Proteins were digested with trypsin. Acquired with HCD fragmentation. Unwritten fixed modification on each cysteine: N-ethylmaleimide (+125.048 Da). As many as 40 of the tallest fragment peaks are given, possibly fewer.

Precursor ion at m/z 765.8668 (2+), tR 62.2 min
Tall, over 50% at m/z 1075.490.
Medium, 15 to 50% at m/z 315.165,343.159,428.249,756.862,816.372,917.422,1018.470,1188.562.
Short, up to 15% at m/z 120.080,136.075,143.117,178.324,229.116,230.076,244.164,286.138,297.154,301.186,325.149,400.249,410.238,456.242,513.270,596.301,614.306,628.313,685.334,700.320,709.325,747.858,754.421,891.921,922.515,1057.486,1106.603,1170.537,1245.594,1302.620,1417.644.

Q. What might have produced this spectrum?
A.
* LN(+0.98)GGLGTTMGCVGPK, 0.99

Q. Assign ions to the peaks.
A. {"y2 +PK": 244.164, "y3 +G": 301.186, "y4 +V": 400.249, "y5 +C": 628.313, "y6 +G": 685.334, "y7 +M": 816.372, "y8 +T": 917.422, "y9 +T": 1018.470, "y10 +G": 1075.490, "y11 +L": 1188.562, "y12 +G": 1245.594, "y13 +G": 1302.620, "y14 +N(+0.98)": 1417.644, "y14^2+": 709.325, "b2 +LN(+0.98)": 229.116, "b3 +G": 286.138, "b4 +G": 343.159, "b5 +L": 456.242, "b6 +G": 513.270, "b7 +T": 614.306, "y10-H2O": 1057.486, "y14-H2O^2+": 700.320, "b4-H2O": 325.149, "b7-H2O": 596.301, "a4": 315.165, "a5": 428.249, "prec-H2O^2+": 756.862, "int N(+0.98)GG": 230.076}

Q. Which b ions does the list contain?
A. b2, b3, b4, b5, b6 and b7.

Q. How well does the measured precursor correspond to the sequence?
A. We calculate m/z 765.8682, so the error is -1.8 ppm.

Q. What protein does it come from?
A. UTP--glucose-1-phosphate uridylyltransferase (FGENESH: predicted gene_17.195, A0A0K3CVX1, Rhodotorula toruloides), residues 108 to 122; number of other genes with the same peptide: 3.